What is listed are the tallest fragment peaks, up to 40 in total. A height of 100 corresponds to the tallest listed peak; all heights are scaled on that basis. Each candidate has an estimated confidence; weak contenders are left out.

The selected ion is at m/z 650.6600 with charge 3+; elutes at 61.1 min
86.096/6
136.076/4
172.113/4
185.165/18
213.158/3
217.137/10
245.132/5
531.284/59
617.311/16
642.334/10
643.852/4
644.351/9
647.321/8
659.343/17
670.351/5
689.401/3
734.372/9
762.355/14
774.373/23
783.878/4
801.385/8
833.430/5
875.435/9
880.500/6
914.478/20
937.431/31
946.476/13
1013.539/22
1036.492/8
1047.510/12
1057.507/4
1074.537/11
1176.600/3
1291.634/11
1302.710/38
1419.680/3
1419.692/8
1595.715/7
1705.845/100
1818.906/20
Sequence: MLGEDRVIVYDQPGTTR (0.99)
Mass error: -4.9 ppm | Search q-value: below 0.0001
Explained peaks:
86.10,Imm-L/I
136.08,Imm-Y
185.17,int. VI-CO
213.16,int. VI
217.14,a2
245.13,b2
531.28,y5
659.34,y6
774.37,y7
801.39,b7
914.48,b8
937.43,y8
1013.54,b9
1036.49,y9
1176.60,b10
1291.63,b11
1419.69,b12
1705.85,y15
1818.91,y16

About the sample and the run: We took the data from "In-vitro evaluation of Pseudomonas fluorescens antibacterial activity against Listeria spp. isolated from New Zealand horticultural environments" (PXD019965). This one is from Pseudomonas fluorescens. Digestion of the proteins employed trypsin. The mass spectrometer used for acquisition was TripleTOF 6600.